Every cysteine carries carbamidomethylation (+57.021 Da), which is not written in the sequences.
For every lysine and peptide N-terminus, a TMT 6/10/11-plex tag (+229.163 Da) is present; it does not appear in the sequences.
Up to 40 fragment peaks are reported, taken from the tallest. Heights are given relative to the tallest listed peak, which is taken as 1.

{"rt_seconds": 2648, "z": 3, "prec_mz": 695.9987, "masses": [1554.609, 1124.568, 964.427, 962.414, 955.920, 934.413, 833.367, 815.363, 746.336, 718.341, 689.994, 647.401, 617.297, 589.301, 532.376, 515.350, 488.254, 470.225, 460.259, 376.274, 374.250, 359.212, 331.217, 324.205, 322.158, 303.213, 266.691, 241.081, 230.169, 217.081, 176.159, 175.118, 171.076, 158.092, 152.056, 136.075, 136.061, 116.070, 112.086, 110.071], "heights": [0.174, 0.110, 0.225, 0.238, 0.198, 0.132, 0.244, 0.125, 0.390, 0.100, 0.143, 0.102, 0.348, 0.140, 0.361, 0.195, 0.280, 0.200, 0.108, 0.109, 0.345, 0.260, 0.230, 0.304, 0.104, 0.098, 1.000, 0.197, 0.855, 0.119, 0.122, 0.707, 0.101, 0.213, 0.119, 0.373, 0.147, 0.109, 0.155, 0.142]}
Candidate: EEEESESSTSDDKR
Confidence in the match: almost certain, 99%
Molecular formula: C77[13C]8H138N20[15N]2O38
Calculated monoisotopic mass: 2084.9751 Da
Cleavages seen: 9 of 13
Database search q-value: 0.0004
Organism: Homo sapiens
Observed mass: 2084.974 Da
Order taken from the database: S7-D11
Matched peaks:
mz,ion
175.12,y1
532.38,y2
266.69,y2++
647.40,y3
324.21,y3++
1124.57,y8
359.21,b1
488.25,b2
617.30,b3
746.34,b4
833.37,b5
962.41,b6
1554.61,b12
158.09,y1-NH3
515.35,y2-NH3
815.36,b5-H2O
331.22,a1
460.26,a2
589.30,a3
718.34,a4
934.41,a6
689.99,precursor-H2O+++
217.08,int(ES)
112.09,Imm-R-NH3
230.17,cleaved tag

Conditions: Sample origin: Homo sapiens. Sample conditions: strain: MIA PaCa-2; material: cells. Digestion: trypsin. Instrument used: Q Exactive.